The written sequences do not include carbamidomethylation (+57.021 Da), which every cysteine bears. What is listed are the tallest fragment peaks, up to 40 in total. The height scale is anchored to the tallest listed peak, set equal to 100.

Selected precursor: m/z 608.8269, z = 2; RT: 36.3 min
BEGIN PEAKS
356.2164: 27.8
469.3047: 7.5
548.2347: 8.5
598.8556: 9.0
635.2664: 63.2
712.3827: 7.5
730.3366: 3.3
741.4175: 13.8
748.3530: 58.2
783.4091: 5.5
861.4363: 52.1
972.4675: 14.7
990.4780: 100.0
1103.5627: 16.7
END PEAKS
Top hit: LLELISEEDR
Confidence: 99%
Lower-ranked matches: n/a
Modified residues: none; Formula: C52H89N13O20; Calculated monoisotopic mass: 1215.6347 Da; Bond coverage: 6 of 9; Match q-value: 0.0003
Matched peaks:
356.2164 b3
469.3047 b4
548.2347 y4
635.2664 y5
730.3366 y6-H2O
748.3530 y6
861.4363 y7
972.4675 y8-H2O
990.4780 y8
1103.5627 y9

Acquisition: Species of origin: Arabidopsis thaliana. The sample: strain: Col-0; time: 2.5 weeks growth; medium: soil, 16 hour photoperiod. Digested with trypsin. Run on Q Exactive.